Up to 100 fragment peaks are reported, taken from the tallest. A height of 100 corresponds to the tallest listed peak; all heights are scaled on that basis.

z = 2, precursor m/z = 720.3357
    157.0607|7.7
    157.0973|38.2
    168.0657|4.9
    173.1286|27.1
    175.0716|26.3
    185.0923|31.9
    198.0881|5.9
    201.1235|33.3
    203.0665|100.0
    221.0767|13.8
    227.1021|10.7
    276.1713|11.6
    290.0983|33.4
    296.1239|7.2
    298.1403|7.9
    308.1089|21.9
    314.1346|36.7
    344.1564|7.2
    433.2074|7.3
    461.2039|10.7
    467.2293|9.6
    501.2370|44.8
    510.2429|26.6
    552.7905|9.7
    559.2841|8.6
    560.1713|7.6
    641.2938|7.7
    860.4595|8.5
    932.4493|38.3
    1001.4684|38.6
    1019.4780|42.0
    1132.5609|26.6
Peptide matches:
  SPEFKGSQASLSDS 99%
Elemental formula: C60H94N16O25
Theoretical neutral mass: 1438.6576 Da
Precursor error: -0.5 ppm
Intensity explained: 87%
Bond coverage: 7 of 13
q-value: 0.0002
Protein match: Ras and Rab interactor 3 (Rin3, P59729)
Location: 522-535
Neutral mass: 1438.657 Da
Order not shown by the fragments: S1-P2, K5-A9, D13-S14
Peaks accounted for: 157.0973 a2, 173.1286 int SL-28, 185.0923 b2, 201.1235 int SL, 203.0665 y2-18, 221.0767 y2, 227.1021 int PE, 276.1713 int FK, 290.0983 y3-18, 296.1239 b3-18, 308.1089 y3, 314.1346 b3, 344.1564 int GSQA, 433.2074 a4, 461.2039 b4, 501.2370 b10-18(2+), 510.2429 b10(2+), 559.2841 int PEFKG, 932.4493 b9, 1001.4684 b10-18, 1019.4780 b10, 1132.5609 b11

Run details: There was no protease digestion in this experiment. These spectra were measured on Q Exactive.